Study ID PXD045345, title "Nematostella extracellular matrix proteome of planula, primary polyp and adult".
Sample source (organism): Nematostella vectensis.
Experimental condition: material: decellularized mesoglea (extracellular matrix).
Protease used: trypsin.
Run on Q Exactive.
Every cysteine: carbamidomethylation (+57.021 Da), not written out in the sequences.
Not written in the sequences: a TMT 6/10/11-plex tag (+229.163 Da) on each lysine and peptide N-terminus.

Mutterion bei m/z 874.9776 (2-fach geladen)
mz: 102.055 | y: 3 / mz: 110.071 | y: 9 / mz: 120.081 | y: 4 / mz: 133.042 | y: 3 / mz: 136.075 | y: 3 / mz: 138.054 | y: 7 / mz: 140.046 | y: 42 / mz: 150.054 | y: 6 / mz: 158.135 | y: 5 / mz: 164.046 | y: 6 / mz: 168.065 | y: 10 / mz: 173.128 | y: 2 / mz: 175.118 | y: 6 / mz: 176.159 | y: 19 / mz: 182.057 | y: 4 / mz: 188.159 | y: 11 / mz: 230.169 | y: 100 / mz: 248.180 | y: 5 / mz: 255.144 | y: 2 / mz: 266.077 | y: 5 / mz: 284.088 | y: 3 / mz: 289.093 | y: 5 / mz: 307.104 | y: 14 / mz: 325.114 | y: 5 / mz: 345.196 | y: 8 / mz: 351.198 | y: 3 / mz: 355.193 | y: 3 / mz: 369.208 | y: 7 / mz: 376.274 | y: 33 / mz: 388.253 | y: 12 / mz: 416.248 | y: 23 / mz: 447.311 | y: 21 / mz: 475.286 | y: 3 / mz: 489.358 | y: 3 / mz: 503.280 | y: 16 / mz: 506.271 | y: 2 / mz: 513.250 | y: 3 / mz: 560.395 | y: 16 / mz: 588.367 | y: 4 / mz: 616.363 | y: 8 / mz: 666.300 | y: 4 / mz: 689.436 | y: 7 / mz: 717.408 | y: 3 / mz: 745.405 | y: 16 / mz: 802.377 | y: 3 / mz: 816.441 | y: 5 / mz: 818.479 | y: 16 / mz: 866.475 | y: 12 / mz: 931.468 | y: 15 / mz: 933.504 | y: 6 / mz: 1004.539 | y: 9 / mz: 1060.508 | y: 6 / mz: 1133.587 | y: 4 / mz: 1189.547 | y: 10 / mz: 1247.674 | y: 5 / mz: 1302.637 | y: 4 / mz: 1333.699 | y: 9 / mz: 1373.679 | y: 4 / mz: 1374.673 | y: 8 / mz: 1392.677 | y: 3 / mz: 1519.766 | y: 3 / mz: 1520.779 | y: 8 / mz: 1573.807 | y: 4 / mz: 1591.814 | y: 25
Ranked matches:
1. WSLEADEELAK (near certain)
Mods: only the fixed ones
Calculated monoisotopic mass: 1747.9398 Da
Precursor error: +0.5 ppm
Matched intensity: 56%
Stretches of unproven order: none
Labelled peaks:
mz: 102.055 | y: 3 | annotation: imm(E) / mz: 110.071 | y: 9 | annotation: ? / mz: 120.081 | y: 4 | annotation: ? / mz: 133.042 | y: 3 | annotation: ? / mz: 136.075 | y: 3 | annotation: ? / mz: 138.054 | y: 7 | annotation: ? / mz: 140.046 | y: 42 | annotation: ? / mz: 150.054 | y: 6 | annotation: ? / mz: 158.135 | y: 5 | annotation: ? / mz: 164.046 | y: 6 | annotation: ? / mz: 168.065 | y: 10 | annotation: ? / mz: 173.128 | y: 2 | annotation: ? / mz: 175.118 | y: 6 | annotation: ? / mz: 176.159 | y: 19 | annotation: ? / mz: 182.057 | y: 4 | annotation: ? / mz: 188.159 | y: 11 | annotation: ? / mz: 230.169 | y: 100 | annotation: intact tag / mz: 248.180 | y: 5 | annotation: ? / mz: 255.144 | y: 2 | annotation: ? / mz: 266.077 | y: 5 | annotation: ? / mz: 284.088 | y: 3 | annotation: ? / mz: 289.093 | y: 5 | annotation: ? / mz: 307.104 | y: 14 | annotation: ? / mz: 325.114 | y: 5 | annotation: ? / mz: 345.196 | y: 8 | annotation: ? / mz: 351.198 | y: 3 | annotation: ? / mz: 355.193 | y: 3 | annotation: ? / mz: 369.208 | y: 7 | annotation: ? / mz: 376.274 | y: 33 | annotation: y1 / mz: 388.253 | y: 12 | annotation: a1 / mz: 416.248 | y: 23 | annotation: b1 / mz: 447.311 | y: 21 | annotation: y2 / mz: 475.286 | y: 3 | annotation: a2 / mz: 489.358 | y: 3 | annotation: ? / mz: 503.280 | y: 16 | annotation: b2 / mz: 506.271 | y: 2 | annotation: ? / mz: 513.250 | y: 3 | annotation: ? / mz: 560.395 | y: 16 | annotation: y3 / mz: 588.367 | y: 4 | annotation: a3 / mz: 616.363 | y: 8 | annotation: b3 / mz: 666.300 | y: 4 | annotation: ? / mz: 689.436 | y: 7 | annotation: y4 / mz: 717.408 | y: 3 | annotation: a4 / mz: 745.405 | y: 16 | annotation: b4 / mz: 802.377 | y: 3 | annotation: ? / mz: 816.441 | y: 5 | annotation: b5 / mz: 818.479 | y: 16 | annotation: y5 / mz: 866.475 | y: 12 | annotation: ? / mz: 931.468 | y: 15 | annotation: b6 / mz: 933.504 | y: 6 | annotation: y6 / mz: 1004.539 | y: 9 | annotation: y7 / mz: 1060.508 | y: 6 | annotation: b7 / mz: 1133.587 | y: 4 | annotation: y8 / mz: 1189.547 | y: 10 | annotation: b8 / mz: 1247.674 | y: 5 | annotation: ? / mz: 1302.637 | y: 4 | annotation: b9 / mz: 1333.699 | y: 9 | annotation: y10 / mz: 1373.679 | y: 4 | annotation: b10 / mz: 1374.673 | y: 8 | annotation: ? / mz: 1392.677 | y: 3 | annotation: ? / mz: 1519.766 | y: 3 | annotation: ? / mz: 1520.779 | y: 8 | annotation: ? / mz: 1573.807 | y: 4 | annotation: ? / mz: 1591.814 | y: 25 | annotation: ?